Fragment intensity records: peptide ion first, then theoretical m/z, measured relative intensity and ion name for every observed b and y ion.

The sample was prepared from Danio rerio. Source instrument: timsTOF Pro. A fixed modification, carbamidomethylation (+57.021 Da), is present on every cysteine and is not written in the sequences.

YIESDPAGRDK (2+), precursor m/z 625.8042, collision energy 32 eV
262.140 22 y2
277.155 49 b2
406.197 33 b3
418.241 36 y3
475.262 11 y4
493.229 22 b4
546.299 48 y5
608.256 35 b5
643.352 100 y6
758.379 26 y7
833.368 11 b8
845.411 44 y8
974.454 8 y9
1087.538 13 y10

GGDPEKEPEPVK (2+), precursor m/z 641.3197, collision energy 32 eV
230.077 51 b3
343.234 25 y3
456.173 70 b5
472.277 46 y4
569.329 100 y5
584.267 22 b6
698.372 9 y6
713.310 54 b7
810.363 11 b8
826.467 44 y7
939.405 53 b9
955.509 40 y8
1036.458 36 b10
1052.562 42 y9
1135.527 28 b11

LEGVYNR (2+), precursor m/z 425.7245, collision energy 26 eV
243.134 13 b2
289.162 10 y2
300.155 14 b3
452.225 31 y3
551.294 10 y4
608.315 100 y5
737.358 28 y6